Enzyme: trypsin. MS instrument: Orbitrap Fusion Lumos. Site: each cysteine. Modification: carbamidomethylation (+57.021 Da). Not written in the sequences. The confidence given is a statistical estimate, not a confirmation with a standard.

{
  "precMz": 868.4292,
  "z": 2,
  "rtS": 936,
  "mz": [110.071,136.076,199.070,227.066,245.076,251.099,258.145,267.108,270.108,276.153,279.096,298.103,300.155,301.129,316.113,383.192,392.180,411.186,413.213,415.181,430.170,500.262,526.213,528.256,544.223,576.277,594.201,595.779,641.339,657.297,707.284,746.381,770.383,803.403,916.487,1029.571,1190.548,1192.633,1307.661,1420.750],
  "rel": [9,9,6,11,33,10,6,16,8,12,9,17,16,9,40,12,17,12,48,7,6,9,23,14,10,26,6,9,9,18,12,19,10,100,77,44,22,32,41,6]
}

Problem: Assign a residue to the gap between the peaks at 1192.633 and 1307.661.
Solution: Gap 115.028: aspartate (D), residue mass 115.027.

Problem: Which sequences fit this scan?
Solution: EDALDYLIGGLYHEK
Estimated probability: 99%

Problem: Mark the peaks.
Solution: 110.071: imm H; 136.076: imm Y; 227.066: b2-H2O; 245.076: b2; 258.145: y2-H2O; 267.108: HE internal; 276.153: y2; 279.096: DY internal; 298.103: b3-H2O; 300.155: DAL internal; 301.129: YH internal; 316.113: b3; 392.180: LDY internal; 411.186: b4-H2O; 413.213: y3; 415.181: DALD internal; 430.170: YHE internal; 526.213: b5-H2O; 544.223: b5; 576.277: y4; 707.284: b6; 746.381: y6; 803.403: y7; 916.487: y8; 1029.571: y9; 1192.633: y10; 1307.661: y11; 1420.750: y12